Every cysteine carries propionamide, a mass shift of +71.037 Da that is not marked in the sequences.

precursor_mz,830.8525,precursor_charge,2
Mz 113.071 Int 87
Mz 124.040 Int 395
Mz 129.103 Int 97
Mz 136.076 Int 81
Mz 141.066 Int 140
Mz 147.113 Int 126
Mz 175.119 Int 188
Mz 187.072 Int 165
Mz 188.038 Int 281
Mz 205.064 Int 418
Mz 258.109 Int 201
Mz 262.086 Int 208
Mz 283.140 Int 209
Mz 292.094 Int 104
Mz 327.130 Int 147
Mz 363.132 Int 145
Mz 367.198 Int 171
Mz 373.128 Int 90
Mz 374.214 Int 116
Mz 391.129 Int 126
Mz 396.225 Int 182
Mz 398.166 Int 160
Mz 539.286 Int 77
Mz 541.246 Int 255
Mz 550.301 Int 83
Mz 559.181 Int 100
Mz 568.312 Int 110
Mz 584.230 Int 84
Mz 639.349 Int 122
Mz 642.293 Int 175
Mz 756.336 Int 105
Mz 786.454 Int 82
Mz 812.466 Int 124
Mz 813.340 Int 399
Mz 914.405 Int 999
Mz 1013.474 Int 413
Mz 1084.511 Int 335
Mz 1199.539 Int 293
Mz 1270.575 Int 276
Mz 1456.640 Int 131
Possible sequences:
* GM[+15.9949]GEADAVTGNTCGYK 99%
Mods: oxidation on M2
Formula: C66H105N19O27S2
Calculated mass: 1659.6869 Da
Mass error: +2.2 ppm
Bond coverage: 12 of 15
Observed mass: 1659.690 Da
Order not shown by the fragments: G1-M2, T9-G10, G14-Y15
Fragment matches:
147.113,y1
367.198,y3
541.246,y4
642.293,y5
756.336,y6
914.405,y8
1013.474,y9
1084.511,y10
1199.539,y11
1270.575,y12
1456.640,y14
205.064,b2
262.086,b3
391.129,b4
129.103,y1-H2O
141.066,b2-CH4SO
327.130,b4-CH4SO
398.166,b5-CH4SO
559.181,b6-H2O
584.230,b7-CH4SO
363.132,a4
187.072,internal-GE
258.109,internal-GEA
136.076,Y immonium

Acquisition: Cleaved with trypsin. Data were collected on Q Exactive.